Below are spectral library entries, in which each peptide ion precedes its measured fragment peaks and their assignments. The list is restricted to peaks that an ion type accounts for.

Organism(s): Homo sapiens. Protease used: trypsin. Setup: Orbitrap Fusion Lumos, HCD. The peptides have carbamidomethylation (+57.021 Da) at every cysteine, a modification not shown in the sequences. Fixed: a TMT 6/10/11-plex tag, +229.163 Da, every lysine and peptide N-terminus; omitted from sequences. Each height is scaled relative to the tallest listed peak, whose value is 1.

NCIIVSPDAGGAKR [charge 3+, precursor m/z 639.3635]
[
'175.119': 0.14 (y(1))
'230.170': 0.29 (intact tag)
'246.126': 0.04 (CI-28 internal)
'274.122': 0.04 (CI internal)
'344.212': 0.08 (b(1))
'394.751': 1.00 (y(6)(2+))
'476.248': 0.06 (a(2))
'500.791': 0.12 (y(8)(2+))
'504.244': 0.22 (b(2))
'544.307': 0.11 (y(9)(2+))
'586.384': 0.03 (y(3)-17)
'589.333': 0.07 (a(3))
'593.842': 0.06 (y(10)(2+))
'617.328': 0.32 (b(3))
'633.693': 0.12 (prec-17(3+))
'641.381': 0.03 (y(11)-18(2+))
'650.382': 0.11 (y(11)(2+))
'700.426': 0.07 (y(5)-17)
'702.412': 0.03 (a(4))
'706.924': 0.05 (y(12)(2+))
'717.453': 0.03 (y(5))
'730.411': 0.38 (b(4))
'771.463': 0.04 (y(6)-17)
'786.940': 0.06 (y(13)(2+))
'788.492': 0.15 (y(6))
'829.479': 0.20 (b(5))
'886.496': 0.05 (y(7)-17)
'903.524': 0.04 (y(7))
'916.512': 0.15 (b(6))
'983.539': 0.06 (y(8)-17)
'1000.571': 0.20 (y(8))
'1070.576': 0.04 (y(9)-17)
'1087.600': 0.17 (y(9))
'1128.588': 0.20 (b(8))
'1186.672': 0.13 (y(10))
'1299.746': 0.07 (y(11))
]
Assignment confidence: 99%